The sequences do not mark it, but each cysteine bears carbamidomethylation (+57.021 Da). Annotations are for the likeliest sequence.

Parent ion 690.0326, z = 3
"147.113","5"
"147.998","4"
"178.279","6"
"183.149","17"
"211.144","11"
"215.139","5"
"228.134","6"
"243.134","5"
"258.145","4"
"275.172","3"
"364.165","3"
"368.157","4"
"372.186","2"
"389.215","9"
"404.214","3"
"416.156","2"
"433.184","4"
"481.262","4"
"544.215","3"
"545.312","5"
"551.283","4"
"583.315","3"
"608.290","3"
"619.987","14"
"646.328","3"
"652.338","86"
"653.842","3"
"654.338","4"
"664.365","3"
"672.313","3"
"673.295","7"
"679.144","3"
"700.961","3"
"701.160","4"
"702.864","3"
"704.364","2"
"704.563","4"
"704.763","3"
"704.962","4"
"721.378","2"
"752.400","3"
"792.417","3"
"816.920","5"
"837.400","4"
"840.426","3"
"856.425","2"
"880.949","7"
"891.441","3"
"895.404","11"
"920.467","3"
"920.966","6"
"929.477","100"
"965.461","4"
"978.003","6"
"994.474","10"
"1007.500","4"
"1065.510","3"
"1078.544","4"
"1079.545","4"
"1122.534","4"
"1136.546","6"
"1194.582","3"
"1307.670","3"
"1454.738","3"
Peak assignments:
147.113 → y1
183.149 → a2
211.144 → b2
258.145 → y2-H2O
404.214 → y3
551.283 → y4
619.987 → y16+++
652.338 → y17+++
664.365 → y5
702.864 → b13++
752.400 → y13++
816.920 → y14++
880.949 → y15++
920.467 → y16-H2O++
920.966 → y16-NH3++
929.477 → y16++
978.003 → y17++
Top candidate: LPPQEGRGIAQEQLFQEK (0.99)
Modifications: none
Chemical formula: C91H146N26O29
Calculated monoisotopic mass: 2067.0749 Da
Precursor error: +0.5 ppm
From protein: Ubiquitin carboxyl-terminal hydrolase 54 (USP54, Q70EL1)
Position in protein: 1012-1029
Protein's organism: Homo sapiens
Order not fixed by the main ion series: G6-Q13, Q16-E17

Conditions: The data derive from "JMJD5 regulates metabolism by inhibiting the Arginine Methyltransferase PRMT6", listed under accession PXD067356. The study covers Homo sapiens and Mus musculus. Experimental condition: genotype: JMJD5 catalytically dead mutant. Enzymatic digestion was performed using trypsin. Spectra were acquired by HCD fragmentation; the instrument was Orbitrap Fusion Lumos.